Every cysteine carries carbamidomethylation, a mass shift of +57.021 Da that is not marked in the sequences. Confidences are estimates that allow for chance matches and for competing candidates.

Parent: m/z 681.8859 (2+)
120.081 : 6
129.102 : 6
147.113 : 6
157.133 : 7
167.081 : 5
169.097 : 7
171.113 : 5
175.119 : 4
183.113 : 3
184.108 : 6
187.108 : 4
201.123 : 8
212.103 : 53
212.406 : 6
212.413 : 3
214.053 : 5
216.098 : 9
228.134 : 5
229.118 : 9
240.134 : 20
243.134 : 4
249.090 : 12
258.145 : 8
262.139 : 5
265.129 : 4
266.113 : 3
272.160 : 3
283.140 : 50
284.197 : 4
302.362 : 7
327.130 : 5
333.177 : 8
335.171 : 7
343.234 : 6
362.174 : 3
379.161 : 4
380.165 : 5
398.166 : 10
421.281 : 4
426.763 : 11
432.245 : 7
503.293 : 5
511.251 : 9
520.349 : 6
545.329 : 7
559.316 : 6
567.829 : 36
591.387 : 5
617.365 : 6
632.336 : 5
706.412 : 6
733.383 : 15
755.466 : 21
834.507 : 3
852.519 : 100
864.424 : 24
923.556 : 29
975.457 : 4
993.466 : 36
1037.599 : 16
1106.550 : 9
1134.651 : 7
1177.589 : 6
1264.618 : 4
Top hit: IDPNAPPILVADK [99%]
Molecular formula: C62H103N15O19; Calculated mass: 1361.7555 Da; Mass error: +1.3 ppm; Share of listed intensity explained: 63%; Bond coverage: 10 of 12; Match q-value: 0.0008; From protein: Type 4 coupling protein DotL (dotL, Q5ZYC6); Protein positions: 683-695; Precursor neutral mass: 1361.757 Da; Residues the ladder does not order: I1-D2, P7-I8
Peak labels:
120.081 : 6 [?]
129.102 : 6 [y1-H2O]
147.113 : 6 [y1]
157.133 : 7 [?]
167.081 : 5 [?]
169.097 : 7 [internal AP]
171.113 : 5 [internal VA]
175.119 : 4 [?]
183.113 : 3 [?]
184.108 : 6 [internal PN-CO]
187.108 : 4 [?]
201.123 : 8 [a2]
212.103 : 53 [internal PN]
212.406 : 6 [?]
212.413 : 3 [?]
214.053 : 5 [?]
216.098 : 9 [?]
228.134 : 5 [?]
229.118 : 9 [b2]
240.134 : 20 [?]
243.134 : 4 [?]
249.090 : 12 [?]
258.145 : 8 [?]
262.139 : 5 [y2]
265.129 : 4 [?]
266.113 : 3 [?]
272.160 : 3 [?]
283.140 : 50 [internal PNA]
284.197 : 4 [internal LVA]
302.362 : 7 [?]
327.130 : 5 [internal DPN]
333.177 : 8 [y3]
335.171 : 7 [?]
343.234 : 6 [?]
362.174 : 3 [?]
379.161 : 4 [?]
380.165 : 5 [?]
398.166 : 10 [internal DPNA]
421.281 : 4 [internal PPIL]
426.763 : 11 [y8²⁺]
432.245 : 7 [y4]
503.293 : 5 [?]
511.251 : 9 [b5]
520.349 : 6 [internal PPILV]
545.329 : 7 [y5]
559.316 : 6 [y11-NH3²⁺]
567.829 : 36 [y11²⁺]
591.387 : 5 [internal PPILVA]
617.365 : 6 [?]
632.336 : 5 [?]
706.412 : 6 [?]
733.383 : 15 [?]
755.466 : 21 [y7]
834.507 : 3 [y8-H2O]
852.519 : 100 [y8]
864.424 : 24 [?]
923.556 : 29 [y9]
975.457 : 4 [?]
993.466 : 36 [?]
1037.599 : 16 [y10]
1106.550 : 9 [?]
1134.651 : 7 [y11]
1177.589 : 6 [?]
1264.618 : 4 [?]

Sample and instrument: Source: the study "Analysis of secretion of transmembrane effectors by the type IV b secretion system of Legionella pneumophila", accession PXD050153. The sample derives from Legionella pneumophila. Digestion enzyme: trypsin. Mass spectrometer: Q Exactive. Fragmentation method: HCD.